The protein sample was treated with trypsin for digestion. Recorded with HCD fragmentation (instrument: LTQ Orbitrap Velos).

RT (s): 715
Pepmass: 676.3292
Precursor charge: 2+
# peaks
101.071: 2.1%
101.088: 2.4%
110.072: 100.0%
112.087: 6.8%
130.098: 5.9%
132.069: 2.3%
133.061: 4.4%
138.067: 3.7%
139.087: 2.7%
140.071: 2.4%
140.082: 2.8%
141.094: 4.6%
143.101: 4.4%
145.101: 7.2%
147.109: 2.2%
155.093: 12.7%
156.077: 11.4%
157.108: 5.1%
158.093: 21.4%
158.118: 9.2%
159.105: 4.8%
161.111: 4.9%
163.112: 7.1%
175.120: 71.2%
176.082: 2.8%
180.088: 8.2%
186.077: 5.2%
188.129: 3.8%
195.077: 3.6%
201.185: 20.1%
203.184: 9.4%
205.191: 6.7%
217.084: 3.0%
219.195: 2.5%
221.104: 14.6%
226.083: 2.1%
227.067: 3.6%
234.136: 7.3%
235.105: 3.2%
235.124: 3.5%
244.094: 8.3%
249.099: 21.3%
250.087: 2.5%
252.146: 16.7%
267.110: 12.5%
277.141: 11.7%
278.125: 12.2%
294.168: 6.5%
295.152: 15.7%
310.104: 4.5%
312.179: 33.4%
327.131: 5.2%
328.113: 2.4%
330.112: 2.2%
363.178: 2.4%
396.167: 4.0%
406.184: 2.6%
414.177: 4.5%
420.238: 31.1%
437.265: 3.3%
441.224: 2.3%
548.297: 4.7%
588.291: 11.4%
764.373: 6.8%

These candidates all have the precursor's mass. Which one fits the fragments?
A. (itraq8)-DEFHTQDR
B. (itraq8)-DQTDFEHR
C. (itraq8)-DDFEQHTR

Candidate B.

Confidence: 0.99
Assigned peaks: imm(Q) 101.071 | imm(H) 110.072 | imm(R-NH3) 112.087 | y1-H2O 157.108 | y1-NH3 158.093 | y1 175.120 | internal TD 217.084 | internal EH-H2O 249.099 | internal EH 267.110 | y2-H2O 294.168 | y2-NH3 295.152 | y2 312.179 | internal FEH-H2O 396.167 | internal FEH 414.177 | b1 420.238 | y3 441.224 | b2 548.297 | y4 588.291 | b4 764.373